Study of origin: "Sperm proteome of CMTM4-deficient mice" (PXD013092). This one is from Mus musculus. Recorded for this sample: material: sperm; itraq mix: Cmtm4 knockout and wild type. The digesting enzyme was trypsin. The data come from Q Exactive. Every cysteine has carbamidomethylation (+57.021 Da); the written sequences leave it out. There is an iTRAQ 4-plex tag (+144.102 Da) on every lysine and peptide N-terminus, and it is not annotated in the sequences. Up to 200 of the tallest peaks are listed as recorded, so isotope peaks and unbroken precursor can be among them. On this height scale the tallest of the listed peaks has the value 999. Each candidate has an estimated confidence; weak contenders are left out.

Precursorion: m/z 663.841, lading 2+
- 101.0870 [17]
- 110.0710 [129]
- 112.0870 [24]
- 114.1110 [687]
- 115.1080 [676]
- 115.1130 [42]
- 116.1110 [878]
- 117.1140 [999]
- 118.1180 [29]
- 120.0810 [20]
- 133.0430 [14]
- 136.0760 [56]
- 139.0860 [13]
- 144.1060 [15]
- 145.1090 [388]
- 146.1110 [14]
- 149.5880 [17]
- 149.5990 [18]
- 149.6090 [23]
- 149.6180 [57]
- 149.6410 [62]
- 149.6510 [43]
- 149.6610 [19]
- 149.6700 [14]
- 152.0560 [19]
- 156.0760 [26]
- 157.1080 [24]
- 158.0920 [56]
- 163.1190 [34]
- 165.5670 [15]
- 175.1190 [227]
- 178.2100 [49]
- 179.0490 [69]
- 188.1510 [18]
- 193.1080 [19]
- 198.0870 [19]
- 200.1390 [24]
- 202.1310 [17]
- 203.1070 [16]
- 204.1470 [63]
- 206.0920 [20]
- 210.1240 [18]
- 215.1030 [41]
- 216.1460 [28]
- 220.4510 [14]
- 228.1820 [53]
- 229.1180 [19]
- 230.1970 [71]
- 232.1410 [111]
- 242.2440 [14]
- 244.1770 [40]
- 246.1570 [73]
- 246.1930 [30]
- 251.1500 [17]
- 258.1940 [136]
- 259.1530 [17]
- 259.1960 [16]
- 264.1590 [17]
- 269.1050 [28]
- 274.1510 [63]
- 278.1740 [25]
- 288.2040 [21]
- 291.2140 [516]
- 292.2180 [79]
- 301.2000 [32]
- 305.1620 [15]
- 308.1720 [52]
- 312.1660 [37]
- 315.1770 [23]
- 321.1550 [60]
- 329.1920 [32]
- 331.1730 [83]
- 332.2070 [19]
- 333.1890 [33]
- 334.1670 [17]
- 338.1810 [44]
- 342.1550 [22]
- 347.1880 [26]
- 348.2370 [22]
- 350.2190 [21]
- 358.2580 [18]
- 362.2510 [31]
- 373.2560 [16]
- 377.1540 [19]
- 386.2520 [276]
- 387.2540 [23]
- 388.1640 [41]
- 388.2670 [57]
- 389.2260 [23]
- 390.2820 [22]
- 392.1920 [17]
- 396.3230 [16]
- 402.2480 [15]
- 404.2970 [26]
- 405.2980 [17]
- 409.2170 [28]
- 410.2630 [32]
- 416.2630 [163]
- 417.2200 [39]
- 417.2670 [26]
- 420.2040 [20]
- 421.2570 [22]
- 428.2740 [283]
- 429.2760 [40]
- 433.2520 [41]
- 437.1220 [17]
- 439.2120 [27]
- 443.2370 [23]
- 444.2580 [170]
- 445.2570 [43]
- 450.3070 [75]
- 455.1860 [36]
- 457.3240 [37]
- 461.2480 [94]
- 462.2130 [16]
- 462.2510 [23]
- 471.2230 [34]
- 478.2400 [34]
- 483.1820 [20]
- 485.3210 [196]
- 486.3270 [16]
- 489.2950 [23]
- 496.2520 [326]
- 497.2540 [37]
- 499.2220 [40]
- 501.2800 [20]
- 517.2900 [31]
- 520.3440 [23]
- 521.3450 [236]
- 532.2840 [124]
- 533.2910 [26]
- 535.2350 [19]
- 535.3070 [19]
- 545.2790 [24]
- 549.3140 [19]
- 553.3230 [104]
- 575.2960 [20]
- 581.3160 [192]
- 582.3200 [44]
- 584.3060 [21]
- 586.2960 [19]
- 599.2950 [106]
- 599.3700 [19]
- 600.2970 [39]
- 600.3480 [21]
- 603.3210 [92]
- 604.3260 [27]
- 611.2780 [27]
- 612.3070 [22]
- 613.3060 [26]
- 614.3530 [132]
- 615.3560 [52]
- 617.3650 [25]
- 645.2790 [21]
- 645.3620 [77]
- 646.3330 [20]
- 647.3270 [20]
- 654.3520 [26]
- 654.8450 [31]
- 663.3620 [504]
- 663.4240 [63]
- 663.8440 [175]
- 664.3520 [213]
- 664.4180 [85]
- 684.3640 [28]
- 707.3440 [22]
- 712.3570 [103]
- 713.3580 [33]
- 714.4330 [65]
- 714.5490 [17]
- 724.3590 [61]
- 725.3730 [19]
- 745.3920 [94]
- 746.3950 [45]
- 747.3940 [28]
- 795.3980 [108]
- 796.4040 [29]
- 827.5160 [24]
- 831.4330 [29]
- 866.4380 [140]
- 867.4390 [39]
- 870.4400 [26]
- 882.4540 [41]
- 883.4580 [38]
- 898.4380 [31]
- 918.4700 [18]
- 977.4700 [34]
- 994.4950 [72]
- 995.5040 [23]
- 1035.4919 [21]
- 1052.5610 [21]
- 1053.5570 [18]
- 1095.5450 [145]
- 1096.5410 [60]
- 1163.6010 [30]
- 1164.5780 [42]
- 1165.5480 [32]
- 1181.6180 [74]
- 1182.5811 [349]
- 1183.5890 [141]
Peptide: STQAALDSAYR
Match confidence: 99%
Molecular formula: C53[13C]3H91N16[15N]O20
Explained intensity: 44%
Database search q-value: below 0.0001
Protein: TATA element modulatory factor (Tmf1, B9EKI3)
Species: Mus musculus
Neutral mass: 1325.667 Da
Residues whose order the peaks leave open: none
Peaks accounted for: 112.0870 -> immonium R-17 | 114.1110 -> reporter ion | 115.1080 -> reporter ion | 115.1130 -> reporter ion | 116.1110 -> reporter ion | 117.1140 -> reporter ion | 118.1180 -> reporter ion iso1 | 136.0760 -> immonium Y | 145.1090 -> intact tag | 146.1110 -> intact tag iso1 | 157.1080 -> y1-18 | 158.0920 -> y1-17 | 175.1190 -> y1 | 204.1470 -> a1 | 232.1410 -> b1 | 315.1770 -> b2-18 | 321.1550 -> y2-17 | 333.1890 -> b2 | 338.1810 -> y2 | 392.1920 -> y3-17 | 409.2170 -> y3 | 433.2520 -> a3 | 443.2370 -> b3-18 | 461.2480 -> b3 | 462.2510 -> b3 iso1 | 478.2400 -> y4-18 | 496.2520 -> y4 | 497.2540 -> y4 iso1 | 532.2840 -> b4 | 533.2910 -> b4 iso1 | 586.2960 -> b5-17 | 603.3210 -> b5 | 604.3260 -> b5 iso1 | 611.2780 -> y5 | 663.8440 -> prec^2 | 724.3590 -> y6 | 795.3980 -> y7 | 796.4040 -> y7 iso1 | 831.4330 -> b7 | 866.4380 -> y8 | 867.4390 -> y8 iso1 | 918.4700 -> b8 | 977.4700 -> y9-17 | 994.4950 -> y9 | 995.5040 -> y9 iso1 | 1095.5450 -> y10 | 1096.5410 -> y10 iso1